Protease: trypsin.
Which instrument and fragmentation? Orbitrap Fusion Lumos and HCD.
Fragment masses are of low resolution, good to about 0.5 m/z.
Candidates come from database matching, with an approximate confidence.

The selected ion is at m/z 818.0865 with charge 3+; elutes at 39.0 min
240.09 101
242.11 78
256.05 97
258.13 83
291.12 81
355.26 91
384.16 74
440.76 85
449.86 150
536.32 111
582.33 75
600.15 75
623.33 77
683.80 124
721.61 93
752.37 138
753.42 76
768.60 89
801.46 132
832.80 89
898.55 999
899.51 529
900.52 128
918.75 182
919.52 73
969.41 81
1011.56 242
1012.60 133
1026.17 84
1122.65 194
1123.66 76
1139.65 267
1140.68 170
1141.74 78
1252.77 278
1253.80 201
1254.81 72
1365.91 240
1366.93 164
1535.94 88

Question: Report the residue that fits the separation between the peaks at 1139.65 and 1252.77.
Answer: The residue matching the gap of 113.12 is leucine or isoleucine (L/I), residue mass 113.08.

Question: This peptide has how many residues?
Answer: It has 23 residues.

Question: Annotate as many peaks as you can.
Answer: {"y4": 536.32, "y6 +HQ": 801.46, "y7 +P": 898.55, "y7++": 449.86, "y8 +I": 1011.56, "y9 +Q": 1139.65, "y10 +I": 1252.77, "y11 +L": 1365.91, "y11++": 683.80, "y13 +GI": 1535.94, "y13++": 768.60, "y15++ +GA": 832.80, "y17++ +GD": 918.75, "y18++ +T": 969.41, "y19++ +N": 1026.17, "b15++": 721.61, "y2-H2O": 258.13, "y9-NH3": 1122.65, "b3-H2O": 256.05, "b4-H2O": 384.16, "b6-NH3": 600.15, "y7 M+1": 899.51, "y8 M+1": 1012.60, "y9-NH3 M+1": 1123.66, "y9 M+1": 1140.68, "y10 M+1": 1253.80, "y11 M+1": 1366.93}

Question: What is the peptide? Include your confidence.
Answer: GSEQNTGDGAGILIQIPHQFLEK
Match probability: 0.99

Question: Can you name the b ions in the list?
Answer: b15.

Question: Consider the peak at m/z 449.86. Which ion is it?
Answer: The signal at m/z 449.86 is annotated y7++: the last 7 residues (PHQFLEK), charge 2+.

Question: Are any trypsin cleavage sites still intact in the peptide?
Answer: None were missed.